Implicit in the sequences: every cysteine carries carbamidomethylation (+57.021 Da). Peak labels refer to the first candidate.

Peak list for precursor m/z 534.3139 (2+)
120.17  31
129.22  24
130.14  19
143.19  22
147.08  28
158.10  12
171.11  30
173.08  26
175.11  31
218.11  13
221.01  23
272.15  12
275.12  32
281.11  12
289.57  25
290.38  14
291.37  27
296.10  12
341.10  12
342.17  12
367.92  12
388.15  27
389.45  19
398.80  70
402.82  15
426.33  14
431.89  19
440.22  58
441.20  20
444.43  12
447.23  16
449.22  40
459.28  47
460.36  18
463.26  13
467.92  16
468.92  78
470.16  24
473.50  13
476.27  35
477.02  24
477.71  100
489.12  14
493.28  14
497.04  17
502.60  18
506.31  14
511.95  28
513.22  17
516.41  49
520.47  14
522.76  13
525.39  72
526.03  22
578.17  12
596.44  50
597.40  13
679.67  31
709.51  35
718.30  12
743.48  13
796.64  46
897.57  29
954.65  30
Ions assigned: 129.22 (y1-H2O), 143.19 (a2), 147.08 (y1), 171.11 (b2), 218.11 (y2), 272.15 (b3), 275.12 (y3), 388.15 (y4), 398.80 (y8 2+), 449.22 (y9 2+), 459.28 (y5), 460.36 (y5 13C), 477.71 (y10 2+), 525.39 (prec-H2O 2+), 596.44 (y6), 597.40 (y6 13C), 709.51 (y7), 796.64 (y8), 897.57 (y9), 954.65 (y10)
Proposed peptide: LGTSLHALGAK
Certainty: 99%
Close rivals: nothing close
Elemental formula: C47H82N14O14 | Mass error: -0.2 ppm | Backbone bonds with an ion: 10 of 10 | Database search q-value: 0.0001

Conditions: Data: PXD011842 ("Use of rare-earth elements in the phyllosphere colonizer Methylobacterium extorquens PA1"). The sample is from Methylorubrum extorquens PA1. The sample: strain: PA1; material: bacterial cells. enzyme=trypsin. How were the spectra acquired? On Orbitrap Fusion, using HCD. Expect fragment mass errors of up to 0.5 m/z.